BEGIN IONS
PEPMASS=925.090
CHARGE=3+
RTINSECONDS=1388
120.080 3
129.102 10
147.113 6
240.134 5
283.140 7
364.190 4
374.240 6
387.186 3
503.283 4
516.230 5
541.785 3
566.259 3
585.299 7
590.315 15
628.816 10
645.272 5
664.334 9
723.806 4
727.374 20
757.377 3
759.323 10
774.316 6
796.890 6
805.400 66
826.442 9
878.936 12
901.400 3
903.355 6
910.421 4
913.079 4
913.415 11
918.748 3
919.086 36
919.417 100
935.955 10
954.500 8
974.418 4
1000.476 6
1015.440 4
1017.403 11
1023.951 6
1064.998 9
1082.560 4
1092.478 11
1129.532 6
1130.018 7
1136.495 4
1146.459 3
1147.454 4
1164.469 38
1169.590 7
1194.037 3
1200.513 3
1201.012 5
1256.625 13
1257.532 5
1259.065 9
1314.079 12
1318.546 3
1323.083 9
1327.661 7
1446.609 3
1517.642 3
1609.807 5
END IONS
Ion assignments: 919.417 (precursor-NH3³⁺), 805.400 (y15²⁺), 1164.469 (b9), 919.086 (precursor-H2O³⁺), 727.374 (y6), 590.315 (y5), 1256.625 (y11), 878.936 (y16²⁺), 1314.079 (b23²⁺), 1017.403 (b8), 1092.478 (b19²⁺), 129.102 (y1-H2O), 628.816 (y11²⁺), 759.323 (b13²⁺), 935.955 (y17²⁺), 826.442 (y7), 1323.083 (y23²⁺), 1064.998 (y19²⁺), 664.334 (y12²⁺), 954.500 (y8), 1327.661 (y12), 585.299 (y10²⁺), 1169.590 (y10), 283.140 (internal PGQ), 1023.951 (b18²⁺), 147.113 (y1), 1000.476 (y18²⁺), 903.355 (b7), 374.240 (y3), 774.316 (b6), 796.890 (y15-NH3²⁺), 1201.012 (b21²⁺+i), 1609.807 (y15), 1257.532 (b22²⁺), 645.272 (b5), 240.134 (b2-H2O), 516.230 (b4), 974.418 (b17²⁺), 723.806 (b12²⁺), 1147.454 (b9-NH3), 364.190 (y6²⁺), 1082.560 (y9), 503.283 (y4), 1015.440 (b18-NH3²⁺), 1318.546 (b11), 1194.037 (y21²⁺), 120.080 (immonium F), 387.186 (b3), 1200.513 (b21²⁺), 1446.609 (b12), 1146.459 (b9-H2O), 1517.642 (b13), 541.785 (y9²⁺)
Peptide call: KEEEEEENFPGQASSQQVHSENIK
Probability: 99%
Alternative assignments: none
Elemental formula: C115H177N33O47 | Share of listed intensity explained: 91% | Bond coverage: 21 of 23 | Neutral mass: 2772.248 Da | Order taken from the database: P10-G11

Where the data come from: The sample: run type: standard. Fragmentation was done with HCD. Source: synthetic peptides.